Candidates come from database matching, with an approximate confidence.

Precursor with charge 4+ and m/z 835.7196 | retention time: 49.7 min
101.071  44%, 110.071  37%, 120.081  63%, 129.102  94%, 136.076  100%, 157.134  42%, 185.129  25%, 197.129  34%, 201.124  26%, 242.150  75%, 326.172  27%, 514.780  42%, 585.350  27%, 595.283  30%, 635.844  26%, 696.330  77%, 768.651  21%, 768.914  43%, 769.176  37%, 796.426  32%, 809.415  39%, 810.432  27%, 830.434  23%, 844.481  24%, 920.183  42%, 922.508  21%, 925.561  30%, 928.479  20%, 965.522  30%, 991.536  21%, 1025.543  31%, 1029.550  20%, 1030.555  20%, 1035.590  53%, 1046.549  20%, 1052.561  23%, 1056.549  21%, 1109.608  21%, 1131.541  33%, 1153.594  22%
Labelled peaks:
110.071,imm(H)
120.081,imm(F)
157.134,a2
185.129,b2
514.780,b9++
595.283,y5
635.844,b11++
696.330,y6
809.415,y7
844.481,b22+++
922.508,y8
1035.590,y18++
Match: LALVHDHIEIEPSPIRNKILEIITSFEGR (highly likely)
Modifications: none | Calculated mass: 3338.8351 Da | Precursor mass error: +4.3 ppm | Matched intensity: 33% | Protein's organism: Akkermansia muciniphila | Stretches of unproven order: L1-A2, L3-E9, I10-E11, P12-E21, S25-R29

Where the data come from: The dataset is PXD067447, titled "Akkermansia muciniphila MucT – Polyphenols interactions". Organism(s): Akkermansia muciniphila ATCC BAA-835. Experimental condition: strain: MucT (ATCC BAA-835); material: cells; medium: basal medium; treatment: vehicle control; time: 12 h. The sample was digested using trypsin. The peptide ions were fragmented by HCD; the mass spectrometer was Orbitrap Exploris 480.